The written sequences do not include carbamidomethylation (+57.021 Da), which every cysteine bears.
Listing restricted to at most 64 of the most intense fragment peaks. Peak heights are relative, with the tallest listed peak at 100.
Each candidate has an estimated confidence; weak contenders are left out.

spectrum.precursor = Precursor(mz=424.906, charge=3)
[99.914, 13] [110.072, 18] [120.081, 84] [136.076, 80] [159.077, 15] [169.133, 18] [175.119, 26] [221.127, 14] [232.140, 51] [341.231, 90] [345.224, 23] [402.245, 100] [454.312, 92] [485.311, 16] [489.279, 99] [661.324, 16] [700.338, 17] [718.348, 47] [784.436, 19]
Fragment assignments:
175.119,y1 +R
232.140,y2 +G
345.224,y3 +I
402.245,y4 +G
489.279,y5 +S
661.324,y7 +GD
718.348,y8 +G
341.231,b3 +RAL
454.312,b4 +I
784.436,b8
700.338,y8-H2O
159.077,internal-TG
Proposed peptides:
#1 RALITGGDSGIGR [near certain, 99%]
PTMs: none | Calculated monoisotopic mass: 1271.6946 Da | Observed mass: 1271.696 Da

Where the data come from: organism=Microbacterium sp. Proteolysis was carried out with trypsin. The instrument was Q Exactive HF.